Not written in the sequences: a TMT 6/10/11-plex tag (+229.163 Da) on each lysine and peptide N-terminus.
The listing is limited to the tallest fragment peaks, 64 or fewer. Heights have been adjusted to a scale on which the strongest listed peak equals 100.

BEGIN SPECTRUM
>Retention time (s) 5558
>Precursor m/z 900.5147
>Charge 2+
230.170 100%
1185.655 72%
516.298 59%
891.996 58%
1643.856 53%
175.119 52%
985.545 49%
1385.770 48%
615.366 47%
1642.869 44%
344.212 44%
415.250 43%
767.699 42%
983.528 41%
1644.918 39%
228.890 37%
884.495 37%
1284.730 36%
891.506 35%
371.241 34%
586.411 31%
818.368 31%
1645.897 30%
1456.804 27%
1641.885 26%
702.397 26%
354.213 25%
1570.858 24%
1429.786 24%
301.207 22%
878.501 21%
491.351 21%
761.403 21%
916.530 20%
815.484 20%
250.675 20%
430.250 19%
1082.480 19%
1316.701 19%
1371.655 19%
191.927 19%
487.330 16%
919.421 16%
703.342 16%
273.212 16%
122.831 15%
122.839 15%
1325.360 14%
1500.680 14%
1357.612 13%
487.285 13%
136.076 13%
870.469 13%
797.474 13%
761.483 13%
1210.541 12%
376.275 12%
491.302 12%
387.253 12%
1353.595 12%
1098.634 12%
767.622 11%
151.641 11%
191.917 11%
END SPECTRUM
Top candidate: NATVSITGATGNIPVR, 99%
PTMs: only the fixed ones
Precursor mass error: +2.5 ppm
Matched intensity: 52%
Cleavages seen: 10 of 15
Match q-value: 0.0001
Measured neutral mass: 1799.015 Da
Residues the ladder does not order: G8-N12, P14-V15
Fragment matches: 175.12: y1; 371.24: y3; 884.50: y9; 985.55: y10; 1098.63: y11; 1185.66: y12; 1284.73: y13; 1385.77: y14; 1456.80: y15; 344.21: b1; 415.25: b2; 516.30: b3; 615.37: b4; 702.40: b5; 815.48: b6; 916.53: b7; 1316.70: b12; 1429.79: b13; 354.21: y3-NH3; 797.47: b6-H2O; 387.25: a2; 891.51: precursor-H2O^2; 892.00: precursor-NH3^2; 230.17: cleaved tag
Probable co-eluting peptide: AETGDDTYQFVAVR (2+), giving 430.25: b2; 703.34: b5; 818.37: b6; 919.42: b7; 983.53: y8; 1082.48: b8; 1210.54: b9; 1357.61: b10; 1371.66: y12

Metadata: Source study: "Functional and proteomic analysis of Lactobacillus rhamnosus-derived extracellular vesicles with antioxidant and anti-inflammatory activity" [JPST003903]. The origin of the sample is Lacticaseibacillus rhamnosus. The sample: strain: BS-Pro-8 (KCTC 15876BP); material: bacterial vesicles (extracellular vesicles and cell-derived vesicles, pooled); method: TMT 6-plex, nano-LC C18, Orbitrap Exploris 480; tmt channels: extracellular vesicles and cell-derived vesicles. Digestion was done with trypsin. Tandem mass spectra were obtained by HCD.